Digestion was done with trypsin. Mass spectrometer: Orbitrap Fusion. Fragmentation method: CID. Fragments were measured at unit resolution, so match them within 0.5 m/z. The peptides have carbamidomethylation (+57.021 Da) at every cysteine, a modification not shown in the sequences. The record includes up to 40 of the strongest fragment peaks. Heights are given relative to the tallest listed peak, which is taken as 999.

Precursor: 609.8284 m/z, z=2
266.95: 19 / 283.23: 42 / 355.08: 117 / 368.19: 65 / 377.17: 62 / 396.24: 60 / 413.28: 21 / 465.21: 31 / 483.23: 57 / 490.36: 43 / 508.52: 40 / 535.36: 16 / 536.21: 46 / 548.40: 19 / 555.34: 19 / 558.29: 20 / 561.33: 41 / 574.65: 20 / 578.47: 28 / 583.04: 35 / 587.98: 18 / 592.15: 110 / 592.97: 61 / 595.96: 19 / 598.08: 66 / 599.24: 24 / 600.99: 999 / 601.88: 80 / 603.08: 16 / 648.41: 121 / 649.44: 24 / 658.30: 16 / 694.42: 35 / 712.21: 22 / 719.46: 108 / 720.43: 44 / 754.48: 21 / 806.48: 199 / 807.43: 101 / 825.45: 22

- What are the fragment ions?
  y3 +TEK: 377.17
y4 +L: 490.36
y5 +A: 561.33
y6 +S: 648.41
y7 +A: 719.46
y8 +S: 806.48
b5: 413.28
b4-17: 283.23
b5-17: 396.24
b6-17: 483.23
b10-17: 825.45
parent-18^2+: 600.99
y6 M+1: 649.44
y7 M+1: 720.43
y8 M+1: 807.43

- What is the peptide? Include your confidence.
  {"QGGGLSASALTEK": 0.99}